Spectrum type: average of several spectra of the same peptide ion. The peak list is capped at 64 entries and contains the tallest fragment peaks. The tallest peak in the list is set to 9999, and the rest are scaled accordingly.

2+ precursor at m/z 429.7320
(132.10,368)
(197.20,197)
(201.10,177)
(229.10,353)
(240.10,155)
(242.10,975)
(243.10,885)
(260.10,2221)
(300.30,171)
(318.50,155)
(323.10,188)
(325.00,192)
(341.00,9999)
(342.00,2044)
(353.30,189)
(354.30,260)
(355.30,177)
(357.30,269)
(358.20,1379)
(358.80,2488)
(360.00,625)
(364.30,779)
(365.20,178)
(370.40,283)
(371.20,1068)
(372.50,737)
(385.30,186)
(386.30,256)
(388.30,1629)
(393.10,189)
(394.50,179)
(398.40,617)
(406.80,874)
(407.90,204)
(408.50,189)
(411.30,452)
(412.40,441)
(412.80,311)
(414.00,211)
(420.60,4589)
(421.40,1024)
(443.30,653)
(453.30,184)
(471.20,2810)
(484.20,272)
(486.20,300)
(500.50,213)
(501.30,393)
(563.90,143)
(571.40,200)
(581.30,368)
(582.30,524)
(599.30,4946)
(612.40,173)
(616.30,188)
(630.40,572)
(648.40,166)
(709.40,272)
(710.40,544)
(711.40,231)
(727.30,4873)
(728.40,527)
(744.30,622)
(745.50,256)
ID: IDEIQQL
Match probability: 50%
Competing matches: LDELQQI [50%]
Annotation, assuming the first: y(1) (132.10), y(2) (260.10), y(3) (388.30), y(4) (501.30), y(5) (630.40), b(2) (229.10), b(3) (358.20), b(4) (471.20), b(5) (599.30), b(6) (727.30), y(2)-18 (242.10), y(3)-17 (371.20), y(4)-17 (484.20), b(5)-18 (581.30), b(5)-17 (582.30), b(6)-18 (709.40), b(6)-17 (710.40), parent-18(2+) (420.60), b(6)-17 M+1 (711.40)

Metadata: Biological source: Schizosaccharomyces pombe. Fragmentation was done with CID. Fragment m/z values are accurate only to about 0.5.